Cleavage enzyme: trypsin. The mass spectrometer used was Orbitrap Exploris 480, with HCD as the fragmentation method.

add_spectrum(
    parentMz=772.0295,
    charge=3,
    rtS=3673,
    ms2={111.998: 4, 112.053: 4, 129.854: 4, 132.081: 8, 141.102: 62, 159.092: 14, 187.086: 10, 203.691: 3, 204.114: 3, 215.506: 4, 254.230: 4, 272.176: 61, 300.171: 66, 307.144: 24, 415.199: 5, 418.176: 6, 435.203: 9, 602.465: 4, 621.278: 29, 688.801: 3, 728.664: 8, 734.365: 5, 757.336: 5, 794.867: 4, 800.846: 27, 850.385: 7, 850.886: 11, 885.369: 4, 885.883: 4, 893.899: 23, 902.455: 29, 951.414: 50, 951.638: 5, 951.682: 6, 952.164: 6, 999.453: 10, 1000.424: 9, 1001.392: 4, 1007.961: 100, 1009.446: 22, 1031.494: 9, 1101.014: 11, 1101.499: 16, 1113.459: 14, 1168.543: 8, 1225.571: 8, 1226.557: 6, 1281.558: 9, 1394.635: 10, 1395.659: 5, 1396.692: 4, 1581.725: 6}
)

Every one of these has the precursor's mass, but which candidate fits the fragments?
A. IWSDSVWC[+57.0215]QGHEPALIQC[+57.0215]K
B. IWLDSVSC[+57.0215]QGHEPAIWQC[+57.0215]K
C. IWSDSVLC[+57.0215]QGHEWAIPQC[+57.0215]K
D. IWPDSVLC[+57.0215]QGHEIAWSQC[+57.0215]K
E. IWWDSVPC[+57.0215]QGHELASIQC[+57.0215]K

Final answer: B, IWLDSVSC[+57.0215]QGHEPAIWQC[+57.0215]K. The number of matched b and y ions is 5 for A, 16 for B, 10 for C, 5 for D and 5 for E.

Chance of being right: 0.99
Annotation: [(307.144, "y2"), (435.203, "y3"), (621.278, "y4"), (734.365, "y5"), (902.455, "y7"), (1031.494, "y8"), (1168.543, "y9"), (1225.571, "y10"), (757.336, "y12^2"), (800.846, "y13^2"), (850.385, "y14^2"), (893.899, "y15^2"), (951.414, "y16^2"), (1007.961, "y17^2"), (1101.014, "y18^2"), (300.171, "b2"), (418.176, "y3-NH3"), (999.453, "y17-NH3^2"), (1394.635, "b12-H2O"), (272.176, "a2"), (415.199, "int WLD"), (159.092, "W immonium"), (850.886, "y14^2 isotope")]